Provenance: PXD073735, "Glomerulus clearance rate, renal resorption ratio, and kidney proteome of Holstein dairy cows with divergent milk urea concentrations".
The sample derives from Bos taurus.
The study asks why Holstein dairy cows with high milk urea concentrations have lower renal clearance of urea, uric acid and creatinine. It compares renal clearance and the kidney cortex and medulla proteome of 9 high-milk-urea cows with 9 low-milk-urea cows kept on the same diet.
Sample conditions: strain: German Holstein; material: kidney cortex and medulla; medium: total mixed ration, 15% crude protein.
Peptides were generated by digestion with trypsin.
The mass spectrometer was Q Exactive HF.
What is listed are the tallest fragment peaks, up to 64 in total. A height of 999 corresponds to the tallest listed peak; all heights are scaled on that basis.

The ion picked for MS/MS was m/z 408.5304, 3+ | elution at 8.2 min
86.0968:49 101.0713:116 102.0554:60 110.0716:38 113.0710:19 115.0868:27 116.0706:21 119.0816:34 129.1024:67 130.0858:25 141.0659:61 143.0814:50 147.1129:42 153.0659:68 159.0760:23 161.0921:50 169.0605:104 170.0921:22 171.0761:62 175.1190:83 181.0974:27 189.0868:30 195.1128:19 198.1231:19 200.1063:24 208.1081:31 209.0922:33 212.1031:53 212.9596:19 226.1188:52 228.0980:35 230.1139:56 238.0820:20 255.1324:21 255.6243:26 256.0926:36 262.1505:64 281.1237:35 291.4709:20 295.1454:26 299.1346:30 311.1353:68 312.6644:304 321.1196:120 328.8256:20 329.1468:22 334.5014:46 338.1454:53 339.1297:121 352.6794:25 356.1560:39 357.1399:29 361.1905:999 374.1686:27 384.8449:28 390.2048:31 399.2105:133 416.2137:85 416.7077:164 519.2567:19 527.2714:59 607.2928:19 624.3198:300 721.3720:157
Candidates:
1) EGSTQPPQHSR (confidence 99%)
Modified residues: none
Intensity explained: 71%
Protein match: Unconventional myosin-VIIb (MYO7B, A0AAA9T0J5)
Residues: 1048-1058
Annotated peaks:
y1	175.1190
y2	262.1505
y3	399.2105
y3 2+	200.1063
y4	527.2714
y5	624.3198
y5 2+	312.6644
y6	721.3720
y6 2+	361.1905
y9 2+	519.2567
y4-H2O 2+	255.1324
y4-NH3 2+	255.6243
y5-NH3	607.2928
y6-NH3 2+	352.6794
y7-H2O 2+	416.2137
y7-NH3 2+	416.7077
b2-H2O	169.0605
b3-H2O	256.0926
b4-H2O	357.1399
a1	102.0554
a2	159.0760
internal ST-CO	161.0921
internal ST-H2O	171.0761
internal ST	189.0868
internal PP	195.1128
internal QP-CO	198.1231
internal TQ-H2O	212.1031
internal QP	226.1188
internal TQ	230.1139
internal GSTQ	374.1686
Imm-Q	101.0713
Imm-H	110.0716